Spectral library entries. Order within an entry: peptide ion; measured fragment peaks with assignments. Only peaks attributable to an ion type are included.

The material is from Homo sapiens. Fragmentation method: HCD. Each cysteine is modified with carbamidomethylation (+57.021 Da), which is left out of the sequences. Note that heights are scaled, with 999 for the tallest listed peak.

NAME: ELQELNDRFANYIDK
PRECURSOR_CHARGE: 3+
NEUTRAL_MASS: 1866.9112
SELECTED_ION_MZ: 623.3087
          mz    rel. int.   annotation
     215.139          999           a2
     120.081          705   immonium F
     749.371          705        y12^2
     136.076          683   immonium Y
     684.849          597        y11^2
     101.072          557   immonium Q
     262.141          525           y2
     813.400          468        y13^2
     804.888          466    y13-NH3^2
     628.306          465        y10^2
     147.113          428           y1
     129.103          403       y1-H2O
     353.182          360       b3-H2O
     225.124          352       b2-H2O
     130.086          289       y1-NH3
     740.362          236    y12-H2O^2
     102.055          192           a1
     258.109          184  internal-QE
     242.150          164  internal-LQ
     375.226          151           y3
     249.161          145 internal-YI-CO
     513.770          133         y8^2
     186.087          123  internal-AN
     482.224          118       b4-H2O
     804.397          116    y13-H2O^2
     243.134          102           b2
     870.432           88           y7
     277.154           87  internal-YI
     652.332           84           y5
END
Conf.: 0.99

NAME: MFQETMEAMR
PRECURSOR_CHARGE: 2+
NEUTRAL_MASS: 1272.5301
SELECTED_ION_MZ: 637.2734
          mz    rel. int.   annotation
     251.121          999           a2
     867.371          952           y7
     738.327          894           y6
     995.430          796           y8
     120.081          772   immonium F
     978.404          471       y8-NH3
     377.196          418           y3
     175.119          378           y1
     489.212          344       y4-NH3
     506.239          327           y4
    1142.501          232           y9
     240.098          217 internal-QE-H2O
     849.362          199       y7-H2O
     276.134          190  internal-FQ
     977.422          150       y8-H2O
     289.134          120       y2-NH3
     279.117          117           b2
     407.177           88           b3
     306.159           86           y2
     158.093           80       y1-NH3
     360.168           75       y3-NH3
     258.109           68  internal-QE
     230.114           62 internal-QE-CO
     332.127           62 internal-MEA
     261.090           61  internal-ME
     362.140           61 internal-ETM
     620.257           60       y5-NH3
     344.129           52 internal-ETM-H2O
     233.096           48  internal-TM
END
Conf.: 0.99

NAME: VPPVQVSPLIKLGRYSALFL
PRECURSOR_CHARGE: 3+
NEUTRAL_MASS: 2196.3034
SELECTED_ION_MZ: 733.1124
          mz    rel. int.   annotation
    1001.101          999        y18^2
     169.134          938           a2
     197.129          620           b2
     279.171          499           y2
     325.187          376 internal-PVQ
     700.088          368        y19^3
    1039.594          292           y9
     926.512          266           y8
    1490.911          260          y13
    1167.691          210          y10
     511.288          185 internal-PVQVS
    1577.948          167          y14
     903.040          155        y16^2
     424.257          137 internal-PVQV
     608.341          105 internal-PPVQVS
     294.182           97           b3
     521.308           96           b5
    1049.631           95        y19^2
     894.531           89    b17-H2O^2
     960.077           85        b18^2
     952.575           80        y17^2
     422.241           80 internal-PPVQ
     228.135           79  internal-VQ
     839.008           62        y15^2
    1677.016           62          y15
     261.160           58       y2-H2O
    1280.778           55          y11
     584.350           55        y10^2
     745.964           54        y13^2
     707.411           53           b7
     908.493           51       y8-H2O
     620.381           48           b6
     917.554           47           b9
     315.167           43 internal-QVS
     412.219           43 internal-QVSP
     200.140           41 internal-VQ-CO
END
Conf.: 0.99